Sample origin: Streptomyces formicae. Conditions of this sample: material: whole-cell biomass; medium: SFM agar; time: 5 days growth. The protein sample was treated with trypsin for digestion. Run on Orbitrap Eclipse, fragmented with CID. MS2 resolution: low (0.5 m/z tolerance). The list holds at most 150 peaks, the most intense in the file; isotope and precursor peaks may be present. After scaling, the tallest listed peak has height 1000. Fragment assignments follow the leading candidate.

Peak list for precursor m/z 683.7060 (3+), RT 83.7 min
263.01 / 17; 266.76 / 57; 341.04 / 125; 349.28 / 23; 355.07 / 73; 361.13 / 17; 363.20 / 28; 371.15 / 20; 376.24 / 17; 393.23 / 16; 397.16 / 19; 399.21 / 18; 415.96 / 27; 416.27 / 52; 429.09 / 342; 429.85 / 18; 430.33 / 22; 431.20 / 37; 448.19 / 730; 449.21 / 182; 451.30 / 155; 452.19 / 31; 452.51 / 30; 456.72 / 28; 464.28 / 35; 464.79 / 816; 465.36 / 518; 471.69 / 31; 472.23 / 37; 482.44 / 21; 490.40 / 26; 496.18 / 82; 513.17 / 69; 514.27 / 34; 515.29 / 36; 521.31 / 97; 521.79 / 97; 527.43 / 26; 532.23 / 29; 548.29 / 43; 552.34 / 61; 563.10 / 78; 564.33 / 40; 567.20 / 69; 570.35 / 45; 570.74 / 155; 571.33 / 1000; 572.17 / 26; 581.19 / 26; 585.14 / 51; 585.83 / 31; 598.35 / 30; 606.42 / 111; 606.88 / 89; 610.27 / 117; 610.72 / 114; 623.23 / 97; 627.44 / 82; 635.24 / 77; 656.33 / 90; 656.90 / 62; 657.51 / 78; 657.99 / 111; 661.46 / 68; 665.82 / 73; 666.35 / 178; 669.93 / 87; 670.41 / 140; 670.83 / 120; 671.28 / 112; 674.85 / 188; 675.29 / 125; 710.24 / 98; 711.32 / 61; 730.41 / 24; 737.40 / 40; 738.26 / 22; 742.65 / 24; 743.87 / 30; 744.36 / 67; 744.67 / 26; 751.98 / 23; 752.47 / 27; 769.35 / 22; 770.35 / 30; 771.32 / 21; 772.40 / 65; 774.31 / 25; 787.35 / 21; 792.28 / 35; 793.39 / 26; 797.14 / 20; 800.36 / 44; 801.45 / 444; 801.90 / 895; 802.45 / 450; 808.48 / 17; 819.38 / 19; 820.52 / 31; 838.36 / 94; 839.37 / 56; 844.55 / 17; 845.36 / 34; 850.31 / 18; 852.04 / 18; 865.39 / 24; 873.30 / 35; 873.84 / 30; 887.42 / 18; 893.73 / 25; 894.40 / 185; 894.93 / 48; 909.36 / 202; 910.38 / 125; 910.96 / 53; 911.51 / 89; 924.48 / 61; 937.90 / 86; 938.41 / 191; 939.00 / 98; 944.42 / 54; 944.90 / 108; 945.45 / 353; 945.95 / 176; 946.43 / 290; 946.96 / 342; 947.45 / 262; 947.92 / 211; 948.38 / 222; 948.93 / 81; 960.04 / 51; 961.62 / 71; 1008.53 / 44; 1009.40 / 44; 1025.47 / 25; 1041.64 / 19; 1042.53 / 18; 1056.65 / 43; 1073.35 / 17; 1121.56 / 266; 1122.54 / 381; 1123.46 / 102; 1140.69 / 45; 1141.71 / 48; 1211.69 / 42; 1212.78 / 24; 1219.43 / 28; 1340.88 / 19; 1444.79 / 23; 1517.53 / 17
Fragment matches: 448.19 -> y4 | 563.10 -> y5 +D | 710.24 -> y6 +F | 838.36 -> y7 +Q | 909.36 -> y8 +A | 1008.53 -> y9 +V | 1121.56 -> y10 +L | 376.24 -> b1 +(tmtpro)-A | 532.23 -> b2 +R | 464.79 -> b6++ | 1041.64 -> b7 +L | 521.79 -> b7++ | 1140.69 -> b8 +V | 571.33 -> b8++ | 1211.69 -> b9 +A | 606.42 -> b9++ | 670.41 -> b10++ +Q | 801.90 -> b12++ +FD | 938.41 -> b15++ +SGE | 449.21 -> y4 M+1 | 839.37 -> y7 M+1 | 910.38 -> y8 M+1 | 1212.78 -> b9 M+1
Rank 1: (tmtpro)-ARPIADLVAQFDSGER - 99%
Elemental formula: C83[13C]7H146N24[15N]2O28 | Calculated monoisotopic mass: 2048.0975 Da | Matched intensity: 35% | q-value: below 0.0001 | Organism: Streptomyces formicae | Order not fixed by the main ion series: P3-D6, S13-E15